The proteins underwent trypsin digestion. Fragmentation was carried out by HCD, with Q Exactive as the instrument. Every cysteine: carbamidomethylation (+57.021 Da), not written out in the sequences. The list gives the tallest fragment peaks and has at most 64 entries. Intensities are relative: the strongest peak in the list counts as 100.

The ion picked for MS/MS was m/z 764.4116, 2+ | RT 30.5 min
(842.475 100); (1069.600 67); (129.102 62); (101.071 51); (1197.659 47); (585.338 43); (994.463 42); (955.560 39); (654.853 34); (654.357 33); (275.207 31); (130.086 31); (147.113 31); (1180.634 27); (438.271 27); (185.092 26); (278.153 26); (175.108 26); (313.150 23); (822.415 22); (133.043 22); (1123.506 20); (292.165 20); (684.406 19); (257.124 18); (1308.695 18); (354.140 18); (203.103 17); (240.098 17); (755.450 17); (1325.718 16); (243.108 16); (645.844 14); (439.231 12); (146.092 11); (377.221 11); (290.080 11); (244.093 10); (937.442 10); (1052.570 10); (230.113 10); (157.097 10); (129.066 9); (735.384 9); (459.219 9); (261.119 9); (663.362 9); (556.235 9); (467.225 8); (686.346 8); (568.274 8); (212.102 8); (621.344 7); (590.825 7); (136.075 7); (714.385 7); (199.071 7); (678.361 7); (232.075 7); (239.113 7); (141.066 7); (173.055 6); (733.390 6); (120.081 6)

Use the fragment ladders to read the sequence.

The neutral mass calculated from the precursor m/z 764.4116 and charge 2+ is 1526.809 Da.

y series | from C-terminus | start H2O + H+ (19.018):
y1 147.113: +128.095 = K
y2 275.207: +128.094 = K
y3 438.271: +163.064 = Y
y4 585.338: +147.067 = F
y5 684.406: +99.068 = V
y6 755.450: +71.044 = A
y7 842.475: +87.025 = S
y8 955.560: +113.085 = L/I
y9 1069.600: +114.040 = N
y10 1197.659: +128.059 = Q
y11 1325.718: +128.059 = Q
Intact peptide (MH+) less the final y ion: 202.10 = possibly T + T

b ions: N-terminus first, starting mass one proton (1.007):
b2 203.103: +202.096 = maybe A + M, or T + T; order not shown
b4 459.219: +256.116 = possibly Q + Q
b6 686.346: +227.127 = maybe A + R, or L/I + N, or Q + V; order not shown

Reading, N- to C-terminus: [202.096]QQNLSAVFYKK (unresolved stretches are given as masses). I and L are not distinguished.

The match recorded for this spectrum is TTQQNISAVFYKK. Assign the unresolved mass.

TT accounts for the 202.096 gap (calc. 202.095).
The peptide's calculated mass is 1526.809 Da.

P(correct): 99%
Peak annotations:
y1 147.113
y2 275.207
y3 438.271
y4 585.338
y5 684.406
y6 755.450
y7 842.475
y8 955.560
y9 1069.600
y10 1197.659
y11 1325.718
y11++ 663.362
b2 203.103
b4 459.219
b6 686.346
y1-H2O 129.102
y1-NH3 130.086
y9-NH3 1052.570
y10-NH3 1180.634
y10-NH3++ 590.825
y11-NH3 1308.695
y11-H2O++ 654.357
y11-NH3++ 654.853
b2-H2O 185.092
b3-H2O 313.150
b5-NH3 556.235
a2 175.108
TQ-H2O internal 212.102
TQ internal 230.113
QN internal 243.108
QQ internal 257.124
YK internal 292.165
FYK internal 439.231
immonium Q 101.071
immonium F 120.081
immonium Y 136.075